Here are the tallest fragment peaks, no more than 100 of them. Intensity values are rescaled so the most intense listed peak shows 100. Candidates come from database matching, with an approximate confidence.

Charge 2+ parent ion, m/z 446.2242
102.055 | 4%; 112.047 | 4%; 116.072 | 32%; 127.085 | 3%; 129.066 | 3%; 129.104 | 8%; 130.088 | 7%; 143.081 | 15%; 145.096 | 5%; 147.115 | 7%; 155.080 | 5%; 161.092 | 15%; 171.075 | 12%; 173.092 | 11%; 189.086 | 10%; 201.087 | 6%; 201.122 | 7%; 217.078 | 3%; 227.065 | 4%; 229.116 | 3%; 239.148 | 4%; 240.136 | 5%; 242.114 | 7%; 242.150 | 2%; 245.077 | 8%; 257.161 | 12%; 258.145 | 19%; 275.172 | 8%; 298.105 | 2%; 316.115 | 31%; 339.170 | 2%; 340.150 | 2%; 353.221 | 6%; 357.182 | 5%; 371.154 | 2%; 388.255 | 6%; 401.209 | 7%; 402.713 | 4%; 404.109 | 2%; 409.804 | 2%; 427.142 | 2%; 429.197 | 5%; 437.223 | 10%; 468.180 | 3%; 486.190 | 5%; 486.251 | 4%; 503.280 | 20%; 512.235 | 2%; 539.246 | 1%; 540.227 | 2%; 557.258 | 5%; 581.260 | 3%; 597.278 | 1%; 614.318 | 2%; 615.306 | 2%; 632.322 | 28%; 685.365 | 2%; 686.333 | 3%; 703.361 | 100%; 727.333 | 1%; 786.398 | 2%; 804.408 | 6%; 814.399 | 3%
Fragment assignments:
147.115	y1
275.172	y2
388.255	y3
503.280	y4
632.322	y5
703.361	y6
804.408	y7
402.713	y7^2+
189.086	b2
129.104	y1-18
130.088	y1-17
257.161	y2-18
258.145	y2-17
486.251	y4-17
614.318	y5-18
615.306	y5-17
685.365	y6-18
686.333	y6-17
786.398	y7-18
171.075	b2-18
242.114	b3-18
371.154	b4-18
486.190	b5-18
727.333	b7-18
161.092	a2
437.223	parent-18^2+
145.096	internal TA-28
155.080	internal TA-18
173.092	internal TA
201.087	internal AE
201.122	internal DL-28
227.065	internal ED-18
229.116	internal DL
242.150	internal LQ
245.077	internal ED
298.105	internal AED-18
316.115	internal AED
429.197	internal AEDL
102.055	E immonium
Best hit: STAEDLQK, firm, 99%
Mods: none; Intensity explained: 77%; Bond coverage: 7 of 7; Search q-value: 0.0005; Observed mass: 890.434 Da

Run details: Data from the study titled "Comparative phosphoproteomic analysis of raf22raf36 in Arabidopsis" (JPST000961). The sample was sourced from Arabidopsis thaliana. Proteolytic enzyme: trypsin. Note that the instrument was TripleTOF 5600.